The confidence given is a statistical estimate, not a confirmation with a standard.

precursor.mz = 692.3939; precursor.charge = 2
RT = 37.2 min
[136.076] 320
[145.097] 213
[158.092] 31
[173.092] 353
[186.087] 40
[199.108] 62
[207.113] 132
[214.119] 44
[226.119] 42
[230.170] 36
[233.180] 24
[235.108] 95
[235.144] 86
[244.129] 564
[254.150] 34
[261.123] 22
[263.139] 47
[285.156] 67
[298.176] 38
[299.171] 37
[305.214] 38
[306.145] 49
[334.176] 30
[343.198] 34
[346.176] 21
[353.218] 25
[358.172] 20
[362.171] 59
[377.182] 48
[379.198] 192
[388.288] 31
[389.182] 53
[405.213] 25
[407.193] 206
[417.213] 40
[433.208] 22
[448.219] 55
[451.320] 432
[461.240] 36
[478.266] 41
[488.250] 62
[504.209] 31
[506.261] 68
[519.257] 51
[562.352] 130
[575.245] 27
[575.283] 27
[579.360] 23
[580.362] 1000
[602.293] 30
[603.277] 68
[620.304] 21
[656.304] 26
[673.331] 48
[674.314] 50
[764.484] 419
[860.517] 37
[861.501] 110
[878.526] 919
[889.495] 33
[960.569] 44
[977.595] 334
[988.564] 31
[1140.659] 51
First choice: TAAYVNAIEK[TMTpro] (99%)
Elemental formula: C56[13C]7H103N13[15N]2O19 | Share of listed intensity explained: 90% | Taxon: Mus musculus | Residues whose order the peaks leave open: T1-A2, A7-I8
Peaks accounted for:
[136.076] 320 (Y immonium)
[145.097] 213 (a2)
[158.092] 31 (int NA-CO)
[173.092] 353 (b2)
[186.087] 40 (int NA)
[199.108] 62 (unassigned)
[207.113] 132 (int AY-CO)
[214.119] 44 (int VN)
[226.119] 42 (b3-H2O)
[230.170] 36 (unassigned)
[233.180] 24 (unassigned)
[235.108] 95 (int AY)
[235.144] 86 (int YV-CO)
[244.129] 564 (b3)
[254.150] 34 (unassigned)
[261.123] 22 (unassigned)
[263.139] 47 (int YV)
[285.156] 67 (int VNA)
[298.176] 38 (unassigned)
[299.171] 37 (int NAI)
[305.214] 38 (tag ion)
[306.145] 49 (int AAY)
[334.176] 30 (int AYV)
[343.198] 34 (unassigned)
[346.176] 21 (unassigned)
[353.218] 25 (unassigned)
[358.172] 20 (unassigned)
[362.171] 59 (unassigned)
[377.182] 48 (int YVN)
[379.198] 192 (a4)
[388.288] 31 (unassigned)
[389.182] 53 (b4-H2O)
[405.213] 25 (int AAYV)
[407.193] 206 (b4)
[417.213] 40 (unassigned)
[433.208] 22 (unassigned)
[448.219] 55 (int AYVN)
[451.320] 432 (y1)
[461.240] 36 (unassigned)
[478.266] 41 (a5)
[488.250] 62 (b5-H2O)
[504.209] 31 (unassigned)
[506.261] 68 (b5)
[519.257] 51 (unassigned)
[562.352] 130 (y2-H2O)
[575.245] 27 (unassigned)
[575.283] 27 (unassigned)
[579.360] 23 (unassigned)
[580.362] 1000 (y2)
[602.293] 30 (b6-H2O)
[603.277] 68 (b6-NH3)
[620.304] 21 (b6)
[656.304] 26 (unassigned)
[673.331] 48 (b7-H2O)
[674.314] 50 (b7-NH3)
[764.484] 419 (y4)
[860.517] 37 (y5-H2O)
[861.501] 110 (y5-NH3)
[878.526] 919 (y5)
[889.495] 33 (unassigned)
[960.569] 44 (y6-NH3)
[977.595] 334 (y6)
[988.564] 31 (unassigned)
[1140.659] 51 (y7)

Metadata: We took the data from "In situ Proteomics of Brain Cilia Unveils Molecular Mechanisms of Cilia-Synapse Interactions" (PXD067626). This one is from Mus musculus. The sample: extract: streptavidin-enriched biotinylated proteins; fraction: fraction 3. Digestion protease: trypsin. These are HCD spectra.